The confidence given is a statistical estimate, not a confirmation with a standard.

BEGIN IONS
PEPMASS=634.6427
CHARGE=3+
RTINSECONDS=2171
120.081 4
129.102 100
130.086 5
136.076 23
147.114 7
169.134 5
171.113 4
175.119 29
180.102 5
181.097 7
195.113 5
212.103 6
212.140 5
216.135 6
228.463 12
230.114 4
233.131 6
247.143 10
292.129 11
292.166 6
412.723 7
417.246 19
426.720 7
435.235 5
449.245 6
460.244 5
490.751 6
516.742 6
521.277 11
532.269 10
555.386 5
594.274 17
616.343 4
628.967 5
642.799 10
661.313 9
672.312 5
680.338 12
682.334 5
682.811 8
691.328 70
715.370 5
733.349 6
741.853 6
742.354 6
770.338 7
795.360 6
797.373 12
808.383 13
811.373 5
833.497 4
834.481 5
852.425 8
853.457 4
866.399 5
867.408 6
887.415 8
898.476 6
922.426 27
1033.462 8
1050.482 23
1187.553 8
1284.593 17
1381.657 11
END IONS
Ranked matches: {"KYQTPPHQNFEDLER": "very high"}
Modified residues: none
Molecular formula: C84H124N24O27
Precursor error: -0.3 ppm
Matched intensity: 61%
Backbone bonds with an ion: 13 of 14
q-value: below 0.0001
Protein match: Lysine-specific demethylase 4D (KDM4D, Q6B0I6)
Residues the ladder does not order: L13-E14
Interpreted peaks: y11^2+ 691.33 | y1 175.12 | y7 922.43 | Y immonium 136.08 | y8 1050.48 | y3 417.25 | y9^2+ 594.27 | y10 1284.59 | y6 808.38 | y13-17^2+ 797.37 | y11 1381.66 | YQ internal 292.13 | b4 521.28 | y4 532.27 | y10^2+ 642.80 | y5 661.31 | y8-17 1033.46 | y11-17^2+ 682.81 | y9 1187.55 | b7 852.43 | y14^2+ 887.42 | b7^2+ 426.72 | y12^2+ 13C 742.35 | y12^2+ 741.85 | b2 292.17 | b8^2+ 490.75 | QT-18 internal 212.10 | y12-17^2+ 733.35 | y8-18^2+ 516.74 | PP internal 195.11 | p-17^3+ 628.97 | b6 715.37 | F immonium 120.08 | QT internal 230.11

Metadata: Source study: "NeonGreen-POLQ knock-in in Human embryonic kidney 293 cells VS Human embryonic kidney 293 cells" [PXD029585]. The sample was taken from Homo sapiens. Conditions of this sample: strain: HEK-293T; material: nuclear extract; extract: mNeonGreen-Trap immunoprecipitation. Enzymatic digestion was performed using trypsin. Instrument and fragmentation method: Orbitrap Exploris 480, HCD.